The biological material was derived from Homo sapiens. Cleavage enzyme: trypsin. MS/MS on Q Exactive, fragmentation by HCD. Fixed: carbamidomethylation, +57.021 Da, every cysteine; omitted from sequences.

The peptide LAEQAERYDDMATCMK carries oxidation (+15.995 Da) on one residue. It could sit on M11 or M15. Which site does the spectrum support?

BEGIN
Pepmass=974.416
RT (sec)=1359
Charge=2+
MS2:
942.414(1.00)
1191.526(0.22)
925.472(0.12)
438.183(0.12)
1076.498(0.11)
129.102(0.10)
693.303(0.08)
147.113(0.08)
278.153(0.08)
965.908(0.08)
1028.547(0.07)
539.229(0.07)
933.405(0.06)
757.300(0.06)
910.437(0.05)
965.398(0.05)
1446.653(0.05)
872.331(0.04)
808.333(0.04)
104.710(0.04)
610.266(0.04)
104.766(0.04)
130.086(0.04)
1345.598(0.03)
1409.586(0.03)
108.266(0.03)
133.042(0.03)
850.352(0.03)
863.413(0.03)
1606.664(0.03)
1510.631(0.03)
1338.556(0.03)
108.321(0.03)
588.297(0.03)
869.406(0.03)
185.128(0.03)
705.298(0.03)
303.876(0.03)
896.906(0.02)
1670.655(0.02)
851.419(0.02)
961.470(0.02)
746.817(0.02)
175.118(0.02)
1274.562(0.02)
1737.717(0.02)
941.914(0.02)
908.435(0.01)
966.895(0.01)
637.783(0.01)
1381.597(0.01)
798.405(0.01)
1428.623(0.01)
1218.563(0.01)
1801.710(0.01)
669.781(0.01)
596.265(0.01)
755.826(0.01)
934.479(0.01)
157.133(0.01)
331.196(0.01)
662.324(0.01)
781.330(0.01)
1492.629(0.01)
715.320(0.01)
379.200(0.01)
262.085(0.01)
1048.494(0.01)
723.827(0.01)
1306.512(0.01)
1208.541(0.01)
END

The modification lies on M11, hence LAEQAERYDDM(ox)ATCMK. Supporting ion data: y2+ at 278.153, y3+ at 438.183 and y4+ at 539.229. Fit: M11, not M15.

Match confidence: secure
Ions assigned: y1+ +K (147.113), y2+ +M (278.153), y3+ +C (438.183), y4+ +T (539.229), y5+ +A (610.266), y6+ +M(ox) (757.300), y7+ +D (872.331), y10+ +RYD (1306.512), b2+ +LA (185.128), b7+ (798.405), b8+ +Y (961.470), b9+ +D (1076.498), b10+ +D (1191.526), b10++ (596.265), b11+ +M(ox) (1338.556), b11++ (669.781), b12+ +A (1409.586), b12++ (705.298), b13+ +T (1510.631), b13++ (755.826), b14+ +C (1670.655), b15+ +M (1801.710), y1-H2O+ (129.102), y1-NH3+ (130.086), y6-CH4SO+ (693.303), y7-CH4SO+ (808.333), b11-CH4SO+ (1274.562), b12-CH4SO+ (1345.598), b13-H2O+ (1492.629), b13-H2O++ (746.817), b14-CH4SO+ (1606.664), b15-CH4SO+ (1737.717), a2+ (157.133), a9+ (1048.494), a12+ (1381.597), precursor-CH4SO++ (942.414), precursor-H2O++ (965.398), precursor-NH3++ (965.908), C(cam) immonium (133.042)